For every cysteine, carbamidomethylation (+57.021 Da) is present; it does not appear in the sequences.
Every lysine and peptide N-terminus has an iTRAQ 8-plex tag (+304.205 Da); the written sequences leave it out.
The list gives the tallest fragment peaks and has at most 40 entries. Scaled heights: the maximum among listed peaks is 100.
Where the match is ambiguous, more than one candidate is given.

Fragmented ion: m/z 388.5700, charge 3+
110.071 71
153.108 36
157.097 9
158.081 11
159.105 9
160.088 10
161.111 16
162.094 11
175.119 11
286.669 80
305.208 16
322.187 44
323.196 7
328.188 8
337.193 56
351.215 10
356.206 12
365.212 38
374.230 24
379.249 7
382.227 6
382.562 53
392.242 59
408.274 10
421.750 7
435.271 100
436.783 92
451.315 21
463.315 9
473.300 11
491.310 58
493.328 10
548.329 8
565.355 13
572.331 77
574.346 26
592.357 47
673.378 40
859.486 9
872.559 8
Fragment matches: {"175.119": "y1 +R", "322.187": "y2 +F", "435.271": "y3 +I", "572.331": "y4 +H", "286.669": "y4++", "673.378": "y5 +T", "337.193": "y5++", "392.242": "b1 +S", "491.310": "b2 +V", "592.357": "b3 +T", "365.212": "b4++ +H", "421.750": "b5++ +I", "328.188": "y5-H2O++", "473.300": "b2-H2O", "574.346": "b3-H2O", "356.206": "b4-H2O++", "463.315": "a2", "382.562": "precursor-H2O+++", "110.071": "imm H"}
Proposed peptide: SVTHIFR
Match confidence: 90%
Mods: only the fixed ones
Elemental formula: C46[13C]7H86N15[15N]O13
Calculated mass: 1162.6765 Da
Matched intensity: 70%
Bonds covered: 6 of 6
Protein's organism: Phaeodactylum tricornutum
Observed mass: 1162.688 Da

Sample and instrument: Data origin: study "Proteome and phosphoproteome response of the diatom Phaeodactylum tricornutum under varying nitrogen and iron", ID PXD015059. Organism(s): Phaeodactylum tricornutum. Experimental condition: material: cells. The digest was prepared with trypsin. The mass spectrometer used for acquisition was LTQ Orbitrap Velos.